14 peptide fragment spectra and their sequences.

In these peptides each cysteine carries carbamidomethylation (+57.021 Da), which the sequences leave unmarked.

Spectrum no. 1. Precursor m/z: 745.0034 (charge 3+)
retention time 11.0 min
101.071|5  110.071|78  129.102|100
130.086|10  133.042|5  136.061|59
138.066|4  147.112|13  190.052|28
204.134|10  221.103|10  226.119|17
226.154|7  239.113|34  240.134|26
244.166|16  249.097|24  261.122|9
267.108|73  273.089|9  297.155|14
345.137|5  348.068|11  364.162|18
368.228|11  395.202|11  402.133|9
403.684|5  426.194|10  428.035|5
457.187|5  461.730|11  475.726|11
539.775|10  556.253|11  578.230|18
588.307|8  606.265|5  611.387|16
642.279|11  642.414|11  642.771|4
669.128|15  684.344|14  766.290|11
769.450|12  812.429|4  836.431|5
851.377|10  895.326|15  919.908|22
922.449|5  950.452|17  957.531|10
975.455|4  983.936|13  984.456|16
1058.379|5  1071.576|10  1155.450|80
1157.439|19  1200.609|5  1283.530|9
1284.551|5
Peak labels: 147.112 (y1), 204.134 (y2), 364.162 (y3), 606.265 (y5), 766.290 (y6), 895.326 (y7), 1155.450 (y9), 578.230 (y9²⁺), 1283.530 (y10), 642.279 (y10²⁺), 919.908 (y15²⁺), 983.936 (y16²⁺), 267.108 (b2), 395.202 (b3), 851.377 (b7), 426.194 (b7²⁺), 950.452 (b8), 475.726 (b8²⁺), 539.775 (b9²⁺), 588.307 (b10²⁺), 129.102 (y1-H2O), 130.086 (y1-NH3), 249.097 (b2-H2O), 239.113 (a2), 922.449 (a8), 226.119 (PQ internal), 226.154 (KP internal), 261.122 (PY internal), 297.155 (PQA internal), 457.187 (PQAC internal), 556.253 (PQACV internal), 684.344 (PQACVK internal), 101.071 (Q immonium), 110.071 (H immonium), 133.042 (C(cam) immonium)
Proposed sequence: HEKPQACVKPYECNQCGK [0.99]
Elemental formula: C92H145N29O30S3
Share of listed intensity explained: 67%
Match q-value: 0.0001
Protein's organism: Homo sapiens
Measured neutral mass: 2231.988 Da
Residues whose order the peaks leave open: H1-E2, P4-C7, N14-Q15

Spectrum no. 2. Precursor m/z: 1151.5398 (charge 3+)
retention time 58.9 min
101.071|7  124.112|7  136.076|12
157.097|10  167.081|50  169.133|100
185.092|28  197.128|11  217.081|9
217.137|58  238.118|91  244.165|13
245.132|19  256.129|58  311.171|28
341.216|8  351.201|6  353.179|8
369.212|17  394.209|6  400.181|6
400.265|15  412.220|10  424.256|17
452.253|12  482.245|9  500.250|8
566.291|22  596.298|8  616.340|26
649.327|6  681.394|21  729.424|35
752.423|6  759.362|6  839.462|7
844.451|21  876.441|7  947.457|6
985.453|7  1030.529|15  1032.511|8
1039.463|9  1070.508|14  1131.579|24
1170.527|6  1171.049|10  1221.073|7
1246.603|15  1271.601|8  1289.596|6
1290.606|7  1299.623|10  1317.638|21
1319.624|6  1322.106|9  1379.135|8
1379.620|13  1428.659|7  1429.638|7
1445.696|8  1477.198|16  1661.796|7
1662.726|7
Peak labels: 244.165 (y2), 400.265 (y3), 616.340 (y5), 729.424 (y6), 844.451 (y7), 1030.529 (y8), 1131.579 (y9), 566.291 (y9²⁺), 1246.603 (y10), 1317.638 (y11), 1445.696 (y12), 1661.796 (y14), 1039.463 (y18²⁺), 1170.527 (y20²⁺), 1221.073 (y21²⁺), 1322.106 (y23²⁺), 1379.135 (y24²⁺), 1428.659 (y25²⁺), 1477.198 (y26²⁺), 245.132 (b2), 500.250 (b5), 1299.623 (y11-H2O), 482.245 (b5-H2O), 217.137 (a2), 238.118 (PSA-H2O internal), 256.129 (PSA internal), 311.171 (PVN internal), 353.179 (PSAP internal), 412.220 (PVNT internal), 452.253 (PSAPV internal), 101.071 (Q immonium), 136.076 (Y immonium)
Proposed sequence: LMPSAPVNTTTYVADTESEQADTWDLSERPK [0.99]
Elemental formula: C148H230N38O55S
Share of listed intensity explained: 58%
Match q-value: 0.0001
Protein's organism: Homo sapiens
Measured neutral mass: 3451.598 Da
Residues whose order the peaks leave open: L1-M2, P3-A5, Y12-V13, A14-E17, S18-E19, S27-E28, P30-K31

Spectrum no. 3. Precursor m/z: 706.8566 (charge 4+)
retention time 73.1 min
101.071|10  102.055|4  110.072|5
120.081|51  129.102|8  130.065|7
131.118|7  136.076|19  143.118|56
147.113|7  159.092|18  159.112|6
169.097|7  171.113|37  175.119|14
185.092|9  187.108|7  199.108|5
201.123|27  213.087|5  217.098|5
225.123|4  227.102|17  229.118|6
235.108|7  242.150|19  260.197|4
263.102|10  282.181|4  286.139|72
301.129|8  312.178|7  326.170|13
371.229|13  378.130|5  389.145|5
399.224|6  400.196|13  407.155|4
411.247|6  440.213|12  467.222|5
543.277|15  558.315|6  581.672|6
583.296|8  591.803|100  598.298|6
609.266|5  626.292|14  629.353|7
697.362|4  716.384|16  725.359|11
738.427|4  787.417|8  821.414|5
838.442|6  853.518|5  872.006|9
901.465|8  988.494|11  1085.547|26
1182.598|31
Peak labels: 175.119 (y1), 312.178 (y2), 411.247 (y3), 558.315 (y4), 629.353 (y5), 716.384 (y6), 787.417 (y7), 901.465 (y8), 988.494 (y9), 1085.547 (y10), 543.277 (y10²⁺), 1182.598 (y11), 591.803 (y11²⁺), 171.113 (b2), 286.139 (b3), 399.224 (b4), 583.296 (y11-NH3²⁺), 143.118 (a2), 371.229 (a4), 185.092 (PS internal), 199.108 (PE-CO internal), 201.123 (ID-CO internal), 213.087 (DP internal), 227.102 (PE internal), 229.118 (ID internal), 242.150 (LQ internal), 301.129 (NW internal), 326.170 (DIP internal), 400.196 (VNW internal), 407.155 (QYD internal), 440.213 (PEVN internal), 467.222 (PPSNA internal), 626.292 (PEVNW internal), 725.359 (PEVNWV internal), 101.071 (Q immonium), 102.055 (E immonium), 110.072 (H immonium), 120.081 (F immonium), 136.076 (Y immonium), 159.092 (W immonium)
Proposed sequence: GIDIPEVNWVLQYDPPSNASAFVHR [0.99]
Elemental formula: C129H190N34O38
Share of listed intensity explained: 83%
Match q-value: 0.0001
Protein's organism: Homo sapiens
Measured neutral mass: 2823.397 Da
Residues whose order the peaks leave open: G1-I2, P5-D14

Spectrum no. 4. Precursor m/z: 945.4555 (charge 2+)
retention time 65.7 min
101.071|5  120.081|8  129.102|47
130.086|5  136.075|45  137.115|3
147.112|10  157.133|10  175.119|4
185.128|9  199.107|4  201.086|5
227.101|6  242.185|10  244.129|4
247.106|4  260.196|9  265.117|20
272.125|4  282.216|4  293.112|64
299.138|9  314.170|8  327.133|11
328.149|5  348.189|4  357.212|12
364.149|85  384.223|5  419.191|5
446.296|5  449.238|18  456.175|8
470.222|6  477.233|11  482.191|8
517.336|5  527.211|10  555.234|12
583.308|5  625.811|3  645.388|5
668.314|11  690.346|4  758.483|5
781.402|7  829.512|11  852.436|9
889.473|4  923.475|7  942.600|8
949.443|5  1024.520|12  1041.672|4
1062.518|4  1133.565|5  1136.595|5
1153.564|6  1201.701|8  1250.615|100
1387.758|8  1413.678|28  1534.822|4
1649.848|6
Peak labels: 175.119 (y1), 555.234 (y4), 668.314 (y5), 781.402 (y6), 852.436 (y7), 923.475 (y8), 1024.520 (y9), 1153.564 (y10), 1250.615 (y11), 625.811 (y11²⁺), 1413.678 (y12), 293.112 (b2), 364.149 (b3), 477.233 (b4), 265.117 (a2), 449.238 (a4), 157.133 (AI-CO internal), 185.128 (AI internal), 199.107 (PE-CO internal), 201.086 (EA internal), 227.101 (PE internal), 244.129 (TAA internal), 314.170 (EAI internal), 328.149 (PET internal), 348.189 (AIY internal), 357.212 (TAAI internal), 470.222 (PETAA internal), 583.308 (PETAAI internal), 136.075 (Y immonium)
Proposed sequence: YEAIYPETAAILGYCR [0.99]
Elemental formula: C86H128N20O26S
Share of listed intensity explained: 67%
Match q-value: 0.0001
Protein's organism: Homo sapiens
Measured neutral mass: 1888.896 Da
Residues whose order the peaks leave open: Y1-E2, G13-C15

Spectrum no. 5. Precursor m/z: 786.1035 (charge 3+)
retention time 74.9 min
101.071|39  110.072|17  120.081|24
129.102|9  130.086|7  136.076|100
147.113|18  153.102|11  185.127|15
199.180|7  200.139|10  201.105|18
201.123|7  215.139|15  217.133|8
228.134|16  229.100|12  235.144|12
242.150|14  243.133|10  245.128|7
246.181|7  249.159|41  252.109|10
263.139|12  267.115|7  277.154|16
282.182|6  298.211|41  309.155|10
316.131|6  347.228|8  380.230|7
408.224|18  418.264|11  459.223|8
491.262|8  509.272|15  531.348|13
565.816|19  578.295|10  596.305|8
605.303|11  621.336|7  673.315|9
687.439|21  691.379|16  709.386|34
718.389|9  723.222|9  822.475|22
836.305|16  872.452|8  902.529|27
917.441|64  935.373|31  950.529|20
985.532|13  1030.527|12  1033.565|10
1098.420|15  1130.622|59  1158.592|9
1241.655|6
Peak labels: 147.113 (y1), 246.181 (y2), 347.228 (y3), 418.264 (y4), 531.348 (y5), 687.439 (y7), 902.529 (y9), 1033.565 (y10), 1130.622 (y11), 565.816 (y11²⁺), 277.154 (b2), 872.452 (b8), 985.532 (b9), 129.102 (y1-H2O), 130.086 (y1-NH3), 201.123 (y4-NH3²⁺), 1241.655 (y12-NH3), 621.336 (y12-NH3²⁺), 249.159 (a2), 309.155 (PPN internal), 316.131 (PMS internal), 408.224 (PPNV internal), 509.272 (PPNVT internal), 596.305 (PPNVTS internal), 101.071 (Q immonium), 136.076 (Y immonium)
Proposed sequence: YLPPNVTSLIQPMSQGVLATVK [0.99]
Elemental formula: C107H178N26O31S
Share of listed intensity explained: 46%
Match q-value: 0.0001
Protein's organism: Homo sapiens
Measured neutral mass: 2355.289 Da
Residues whose order the peaks leave open: Y1-L2, P3-S8, I10-Q11, S14-Q15, G16-V17

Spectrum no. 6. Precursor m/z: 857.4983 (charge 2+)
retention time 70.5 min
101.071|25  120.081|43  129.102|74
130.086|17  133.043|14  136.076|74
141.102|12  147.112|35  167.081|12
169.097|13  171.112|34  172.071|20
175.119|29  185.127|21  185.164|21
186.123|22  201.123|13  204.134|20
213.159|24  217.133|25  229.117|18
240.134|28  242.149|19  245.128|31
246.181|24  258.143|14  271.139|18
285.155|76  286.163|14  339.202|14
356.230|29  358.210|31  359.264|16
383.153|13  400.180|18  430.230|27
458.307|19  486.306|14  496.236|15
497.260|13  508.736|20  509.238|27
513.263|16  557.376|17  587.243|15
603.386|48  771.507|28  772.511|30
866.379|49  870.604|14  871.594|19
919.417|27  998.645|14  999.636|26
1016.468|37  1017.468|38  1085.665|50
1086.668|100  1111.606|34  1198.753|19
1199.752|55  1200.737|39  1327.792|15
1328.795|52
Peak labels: 147.112 (y1), 246.181 (y2), 359.264 (y3), 603.386 (y5), 1111.606 (b10), 129.102 (y1-H2O), 130.086 (y1-NH3), 101.071 (Q immonium), 120.081 (F immonium)
Proposed sequence: KTGNILQDLQPFLVK [0.90]
Elemental formula: C79H132N20O22
Share of listed intensity explained: 18%
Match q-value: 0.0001
Protein's organism: Homo sapiens
Measured neutral mass: 1712.982 Da
Residues whose order the peaks leave open: K1-Q10, P11-F12

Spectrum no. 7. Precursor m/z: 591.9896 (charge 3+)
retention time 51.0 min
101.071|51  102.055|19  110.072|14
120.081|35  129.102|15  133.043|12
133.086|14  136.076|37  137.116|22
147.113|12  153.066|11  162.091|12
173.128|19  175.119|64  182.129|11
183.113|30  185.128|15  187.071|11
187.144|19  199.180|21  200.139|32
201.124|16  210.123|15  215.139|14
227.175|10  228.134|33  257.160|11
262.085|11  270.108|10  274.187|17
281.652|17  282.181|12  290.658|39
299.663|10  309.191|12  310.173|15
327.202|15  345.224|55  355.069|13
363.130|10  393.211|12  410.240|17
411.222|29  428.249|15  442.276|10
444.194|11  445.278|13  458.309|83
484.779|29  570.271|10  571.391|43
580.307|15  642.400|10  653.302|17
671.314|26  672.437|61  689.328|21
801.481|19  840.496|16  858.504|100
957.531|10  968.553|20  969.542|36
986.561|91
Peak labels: 175.119 (y1), 274.187 (y2), 345.224 (y3), 458.309 (y4), 571.391 (y5), 672.437 (y6), 801.481 (y7), 858.504 (y8), 986.561 (y9), 228.134 (b2), 327.202 (b3), 428.249 (b4), 689.328 (b6), 257.160 (y2-NH3), 840.496 (y8-H2O), 968.553 (y9-H2O), 969.542 (y9-NH3), 484.779 (y9-H2O²⁺), 210.123 (b2-H2O), 309.191 (b3-H2O), 310.173 (b3-NH3), 410.240 (b4-H2O), 411.222 (b4-NH3), 570.271 (b5-H2O), 671.314 (b6-H2O), 101.071 (a1), 200.139 (a2), 173.128 (VT-CO internal), 183.113 (VT-H2O internal), 185.128 (LA internal), 187.071 (GE internal), 187.144 (TL-CO internal), 199.180 (LL-CO internal), 201.124 (VT internal), 215.139 (TL internal), 227.175 (LL internal), 262.085 (TC internal), 363.130 (TCT internal), 102.055 (E immonium), 133.043 (C(cam) immonium)
Proposed sequence: QVVTCTVQGETLLAVR [0.99]
Elemental formula: C75H132N22O25S
Share of listed intensity explained: 75%
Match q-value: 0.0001
Protein's organism: Homo sapiens
Measured neutral mass: 1772.947 Da
Residues whose order the peaks leave open: Q1-V2, C5-T6

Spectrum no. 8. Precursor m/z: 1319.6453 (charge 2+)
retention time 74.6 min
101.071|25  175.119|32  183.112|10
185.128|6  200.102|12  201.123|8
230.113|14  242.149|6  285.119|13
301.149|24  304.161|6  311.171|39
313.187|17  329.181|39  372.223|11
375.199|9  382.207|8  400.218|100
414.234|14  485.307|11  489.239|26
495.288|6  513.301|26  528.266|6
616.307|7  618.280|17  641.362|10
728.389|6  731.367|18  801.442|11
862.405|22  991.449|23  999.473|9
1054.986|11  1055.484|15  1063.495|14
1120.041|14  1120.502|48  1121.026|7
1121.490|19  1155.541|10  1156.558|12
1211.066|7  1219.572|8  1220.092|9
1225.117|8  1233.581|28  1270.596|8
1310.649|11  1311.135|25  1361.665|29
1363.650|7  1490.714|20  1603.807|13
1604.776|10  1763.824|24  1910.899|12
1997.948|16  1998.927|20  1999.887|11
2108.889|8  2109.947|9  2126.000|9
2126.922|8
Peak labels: 175.119 (y1), 304.161 (y2), 375.199 (y3), 489.239 (y4), 618.280 (y5), 731.367 (y6), 862.405 (y7), 991.449 (y8), 1120.502 (y9), 1233.581 (y10), 1361.665 (y11), 1490.714 (y12), 1603.807 (y13), 1763.824 (y14), 1910.899 (y15), 1997.948 (y16), 999.473 (y16²⁺), 2126.000 (y17), 1063.495 (y17²⁺), 1120.041 (y18²⁺), 1155.541 (y19²⁺), 1219.572 (y20²⁺), 201.123 (b2), 329.181 (b3), 400.218 (b4), 513.301 (b5), 641.362 (b6), 728.389 (b7), 1054.986 (y17-NH3²⁺), 1211.066 (y20-NH3²⁺), 183.112 (b2-H2O), 311.171 (b3-H2O), 382.207 (b4-H2O), 495.288 (b5-H2O), 372.223 (a4), 485.307 (a5), 1310.649 (p-H2O²⁺), 1311.135 (p-NH3²⁺), 185.128 (AI internal), 200.102 (QA internal), 230.113 (TQ internal), 242.149 (IQ internal), 301.149 (TQA internal), 313.187 (QAI internal), 414.234 (TQAI internal), 101.071 (Q immonium), 1055.484 (y17-NH3²⁺ M+1)
Proposed sequence: VTQAIQSFCLEKIEEMLENAER [0.99]
Elemental formula: C112H184N30O39S2
Share of listed intensity explained: 83%
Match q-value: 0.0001
Protein's organism: Homo sapiens
Measured neutral mass: 2637.276 Da
Residues whose order the peaks leave open: V1-T2

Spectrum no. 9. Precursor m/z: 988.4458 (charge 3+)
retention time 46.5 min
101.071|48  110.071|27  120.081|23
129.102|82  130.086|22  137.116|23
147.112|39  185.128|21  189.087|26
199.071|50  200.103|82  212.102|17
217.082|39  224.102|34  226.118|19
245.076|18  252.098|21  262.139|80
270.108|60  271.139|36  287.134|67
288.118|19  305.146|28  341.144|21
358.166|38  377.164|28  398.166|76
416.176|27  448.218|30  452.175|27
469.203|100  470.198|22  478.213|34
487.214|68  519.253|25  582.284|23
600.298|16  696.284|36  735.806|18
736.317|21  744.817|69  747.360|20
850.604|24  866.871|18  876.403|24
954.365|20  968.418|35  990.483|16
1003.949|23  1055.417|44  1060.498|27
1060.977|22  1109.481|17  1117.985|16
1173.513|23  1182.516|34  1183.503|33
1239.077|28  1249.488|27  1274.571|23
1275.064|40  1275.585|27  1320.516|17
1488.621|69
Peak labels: 147.112 (y1), 262.139 (y2), 377.164 (y3), 189.087 (y3²⁺), 478.213 (y4), 696.284 (y6), 954.365 (y8), 1055.417 (y9), 1249.488 (y11), 1320.516 (y12), 1488.621 (y14), 744.817 (y14²⁺), 968.418 (y18²⁺), 1003.949 (y19²⁺), 1117.985 (y21²⁺), 1182.516 (y22²⁺), 1274.571 (y24²⁺), 217.082 (b2), 288.118 (b3), 416.176 (b4), 487.214 (b5), 600.298 (b6), 129.102 (y1-H2O), 130.086 (y1-NH3), 735.806 (y14-H2O²⁺), 1109.481 (y21-NH3²⁺), 1173.513 (y22-H2O²⁺), 199.071 (b2-H2O), 270.108 (b3-H2O), 398.166 (b4-H2O), 469.203 (b5-H2O), 582.284 (b6-H2O), 185.128 (AI internal), 200.103 (AQ internal), 245.076 (ED internal), 271.139 (AQA internal), 287.134 (SAQ internal), 448.218 (GFKD internal), 101.071 (Q immonium), 110.071 (H immonium), 120.081 (F immonium), 1275.064 (y24²⁺ M+1)
Proposed sequence: ESAQAIEDLAGFKDPAAGHTEESMTDDK [0.99]
Elemental formula: C123H191N33O50S
Share of listed intensity explained: 76%
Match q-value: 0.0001
Protein's organism: Homo sapiens
Measured neutral mass: 2962.316 Da
Residues whose order the peaks leave open: E1-S2, D8-L9, G11-D14, P15-A16, G18-H19, S23-M24

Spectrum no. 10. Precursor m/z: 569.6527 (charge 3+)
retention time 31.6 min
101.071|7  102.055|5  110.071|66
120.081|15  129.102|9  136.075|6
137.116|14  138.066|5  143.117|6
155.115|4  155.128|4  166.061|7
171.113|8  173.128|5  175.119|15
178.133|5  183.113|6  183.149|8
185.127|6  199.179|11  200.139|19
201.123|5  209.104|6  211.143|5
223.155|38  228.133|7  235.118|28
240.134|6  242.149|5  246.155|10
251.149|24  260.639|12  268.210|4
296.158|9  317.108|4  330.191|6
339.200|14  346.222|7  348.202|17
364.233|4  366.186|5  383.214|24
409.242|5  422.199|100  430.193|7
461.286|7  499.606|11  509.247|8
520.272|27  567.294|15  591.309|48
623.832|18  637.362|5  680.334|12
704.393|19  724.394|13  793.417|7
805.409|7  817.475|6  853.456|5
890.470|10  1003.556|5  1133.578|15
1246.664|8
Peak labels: 175.119 (y1), 246.155 (y2), 383.214 (y3), 520.272 (y4), 260.639 (y4²⁺), 591.309 (y5), 296.158 (y5²⁺), 704.393 (y6), 817.475 (y7), 409.242 (y7²⁺), 1133.578 (y11), 567.294 (y11²⁺), 1246.664 (y12), 623.832 (y12²⁺), 499.606 (y14³⁺), 211.143 (b2), 348.202 (b3), 461.286 (b4), 890.470 (b9), 1003.556 (b10), 366.186 (y3-NH3), 330.191 (b3-H2O), 183.149 (a2), 143.117 (IG-CO internal), 171.113 (IG internal), 185.127 (IA internal), 209.104 (AH internal), 223.155 (HI-CO internal), 228.133 (IGG internal), 235.118 (PH internal), 251.149 (HI internal), 317.108 (GGSD internal), 364.233 (HII internal), 110.071 (H immonium)
Proposed sequence: LPHIIGGSDLIAHHAR [0.99]
Elemental formula: C76H123N25O20
Share of listed intensity explained: 60%
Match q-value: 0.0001
Protein's organism: Homo sapiens
Measured neutral mass: 1705.936 Da
Residues whose order the peaks leave open: L1-P2, G6-D9

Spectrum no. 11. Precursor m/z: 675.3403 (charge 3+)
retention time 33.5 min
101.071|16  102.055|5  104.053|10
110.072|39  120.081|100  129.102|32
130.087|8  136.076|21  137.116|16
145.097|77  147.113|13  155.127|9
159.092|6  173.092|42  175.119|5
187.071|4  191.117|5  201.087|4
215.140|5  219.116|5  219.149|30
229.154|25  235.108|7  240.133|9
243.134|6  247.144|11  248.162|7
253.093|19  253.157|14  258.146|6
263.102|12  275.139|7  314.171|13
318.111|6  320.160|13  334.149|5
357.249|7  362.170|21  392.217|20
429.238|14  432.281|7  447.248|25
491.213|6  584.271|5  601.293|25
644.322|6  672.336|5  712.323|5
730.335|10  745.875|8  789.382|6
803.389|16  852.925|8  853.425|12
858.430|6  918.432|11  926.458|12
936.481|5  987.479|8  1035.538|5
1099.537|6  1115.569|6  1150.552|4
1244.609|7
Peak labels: 147.113 (y1), 601.293 (y5), 730.335 (y6), 858.430 (y7), 987.479 (y8), 1115.569 (y9), 1244.609 (y10), 672.336 (y11²⁺), 745.875 (y12²⁺), 803.389 (y13²⁺), 852.925 (y14²⁺), 926.458 (y15²⁺), 173.092 (b2), 320.160 (b3), 129.102 (y1-H2O), 130.087 (y1-NH3), 258.146 (y2-H2O), 584.271 (y5-NH3), 712.323 (y6-H2O), 145.097 (a2), 219.149 (FV-CO internal), 235.108 (DF-CO internal), 247.144 (FV internal), 263.102 (DF internal), 362.170 (FVD internal), 491.213 (DFVE internal), 102.055 (E immonium), 120.081 (F immonium), 853.425 (y14²⁺ M+1)
Proposed sequence: TAFVDFVEKEKEPNNEK [0.99]
Elemental formula: C90H138N22O31
Share of listed intensity explained: 58%
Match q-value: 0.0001
Protein's organism: Homo sapiens
Measured neutral mass: 2022.999 Da
Residues whose order the peaks leave open: T1-A2, P13-E16

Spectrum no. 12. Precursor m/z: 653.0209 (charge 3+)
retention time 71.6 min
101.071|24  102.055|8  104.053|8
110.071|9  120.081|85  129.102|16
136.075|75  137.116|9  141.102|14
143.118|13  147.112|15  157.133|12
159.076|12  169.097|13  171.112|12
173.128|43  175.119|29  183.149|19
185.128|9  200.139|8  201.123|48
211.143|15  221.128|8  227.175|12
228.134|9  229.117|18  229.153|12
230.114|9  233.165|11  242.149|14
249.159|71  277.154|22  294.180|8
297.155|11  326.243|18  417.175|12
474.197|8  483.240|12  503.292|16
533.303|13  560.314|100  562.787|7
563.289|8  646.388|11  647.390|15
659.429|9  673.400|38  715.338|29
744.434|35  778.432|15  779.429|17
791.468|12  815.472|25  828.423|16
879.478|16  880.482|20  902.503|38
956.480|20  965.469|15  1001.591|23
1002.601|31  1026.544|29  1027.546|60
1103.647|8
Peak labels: 175.119 (y1), 503.292 (y4), 560.314 (y5), 673.400 (y6), 744.434 (y7), 815.472 (y8), 902.503 (y9), 715.338 (b8), 828.423 (b9), 956.480 (b10), 129.102 (a2), 230.114 (SAA internal), 242.149 (AIG internal), 417.175 (PGFD internal), 101.071 (Q immonium), 120.081 (F immonium)
Proposed sequence: VGPGFDAALQVSAAIGTNLR [0.99]
Elemental formula: C86H141N25O27
Share of listed intensity explained: 37%
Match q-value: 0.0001
Protein's organism: Homo sapiens
Measured neutral mass: 1956.041 Da
Residues whose order the peaks leave open: V1-A8, T17-L19

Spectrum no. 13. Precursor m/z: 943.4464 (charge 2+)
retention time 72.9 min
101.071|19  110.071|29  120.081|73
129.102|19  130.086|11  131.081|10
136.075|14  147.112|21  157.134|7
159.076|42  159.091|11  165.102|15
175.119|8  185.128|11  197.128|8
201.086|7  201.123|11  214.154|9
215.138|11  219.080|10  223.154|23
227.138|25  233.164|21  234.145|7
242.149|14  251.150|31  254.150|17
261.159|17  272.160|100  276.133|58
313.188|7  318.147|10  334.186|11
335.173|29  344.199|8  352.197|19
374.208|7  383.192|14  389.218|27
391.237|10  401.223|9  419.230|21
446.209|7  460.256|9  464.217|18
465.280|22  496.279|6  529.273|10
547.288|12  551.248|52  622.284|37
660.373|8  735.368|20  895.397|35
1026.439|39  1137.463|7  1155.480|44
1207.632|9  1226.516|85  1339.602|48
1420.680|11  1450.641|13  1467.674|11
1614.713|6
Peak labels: 147.112 (y1), 335.173 (y3), 464.217 (y4), 551.248 (y5), 622.284 (y6), 735.368 (y7), 895.397 (y8), 1026.439 (y9), 1155.480 (y10), 1226.516 (y11), 1339.602 (y12), 159.076 (b2), 272.160 (b3), 419.230 (b4), 547.288 (b5), 660.373 (b6), 129.102 (y1-H2O), 130.086 (y1-NH3), 318.147 (y3-NH3), 446.209 (y4-H2O), 1137.463 (y10-H2O), 1450.641 (y13-NH3), 254.150 (b3-H2O), 529.273 (b5-H2O), 131.081 (a2), 157.134 (AL-CO internal), 185.128 (AL internal), 201.086 (AE internal), 214.154 (QL-CO internal), 233.164 (LF-CO internal), 242.149 (QL internal), 261.159 (LF internal), 276.133 (FQ internal), 313.188 (QLA internal), 389.218 (LFQ internal), 460.256 (ALFQ internal), 101.071 (Q immonium), 120.081 (F immonium)
Proposed sequence: SALFQLAEMCLASEGMK [0.99]
Elemental formula: C80H132N20O26S3
Share of listed intensity explained: 74%
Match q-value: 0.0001
Protein's organism: Homo sapiens
Measured neutral mass: 1884.878 Da
Residues whose order the peaks leave open: S1-A2, G15-M16

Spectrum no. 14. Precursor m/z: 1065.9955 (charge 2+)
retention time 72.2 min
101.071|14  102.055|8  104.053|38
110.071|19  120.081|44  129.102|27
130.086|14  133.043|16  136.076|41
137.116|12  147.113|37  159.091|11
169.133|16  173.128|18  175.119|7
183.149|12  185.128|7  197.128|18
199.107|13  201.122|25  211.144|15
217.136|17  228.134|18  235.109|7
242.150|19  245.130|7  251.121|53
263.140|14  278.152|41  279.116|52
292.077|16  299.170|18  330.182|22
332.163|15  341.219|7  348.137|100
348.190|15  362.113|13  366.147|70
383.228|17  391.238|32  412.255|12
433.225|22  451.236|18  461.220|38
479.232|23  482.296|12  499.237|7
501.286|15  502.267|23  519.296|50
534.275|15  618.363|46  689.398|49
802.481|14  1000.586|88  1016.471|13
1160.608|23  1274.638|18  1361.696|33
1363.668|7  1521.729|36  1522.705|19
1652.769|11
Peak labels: 147.113 (y1), 278.152 (y2), 391.238 (y3), 519.296 (y4), 618.363 (y5), 689.398 (y6), 802.481 (y7), 1000.586 (y9), 1160.608 (y10), 1361.696 (y12), 1521.729 (y13), 1652.769 (y14), 279.116 (b2), 366.147 (b3), 479.232 (b4), 129.102 (y1-H2O), 130.086 (y1-NH3), 501.286 (y4-H2O), 502.267 (y4-NH3), 348.137 (b3-H2O), 461.220 (b4-H2O), 251.121 (a2), 451.236 (a4), 173.128 (SL-CO internal), 185.128 (LA internal), 199.107 (PT internal), 201.122 (SL internal), 217.136 (LM-CO internal), 228.134 (VQ internal), 235.109 (FS internal), 242.150 (QL internal), 245.130 (LM internal), 292.077 (MC internal), 299.170 (AVQ internal), 330.182 (FSL-H2O internal), 332.163 (SLM internal), 341.219 (VQL internal), 348.190 (FSL internal), 362.113 (CSN internal), 383.228 (PTLA internal), 412.255 (LAVQ internal), 482.296 (PTLAV internal), 101.071 (Q immonium), 104.053 (M immonium), 120.081 (F immonium), 133.043 (C(cam) immonium)
Proposed sequence: MFSLMCSNCPTLAVQLMK [0.99]
Elemental formula: C90H151N23O26S5
Share of listed intensity explained: 82%
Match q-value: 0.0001
Protein's organism: Homo sapiens
Measured neutral mass: 2129.976 Da
Residues whose order the peaks leave open: M1-F2, S7-N8, P10-T11

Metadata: The sample originates from Homo sapiens. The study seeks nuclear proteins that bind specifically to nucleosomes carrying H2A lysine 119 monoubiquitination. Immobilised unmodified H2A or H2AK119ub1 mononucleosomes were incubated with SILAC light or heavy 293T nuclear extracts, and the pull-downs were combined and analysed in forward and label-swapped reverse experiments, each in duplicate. Conditions of this sample: strain: HEK293T; material: nuclear extract pull-down; extract: mononucleosome pull-down, in-gel digest; bait: H2AK119ub1 mononucleosome and unmodified H2A mononucleosome mixed. Protease for the digest: trypsin. The mass spectrometer used was Q Exactive, with HCD as the fragmentation method.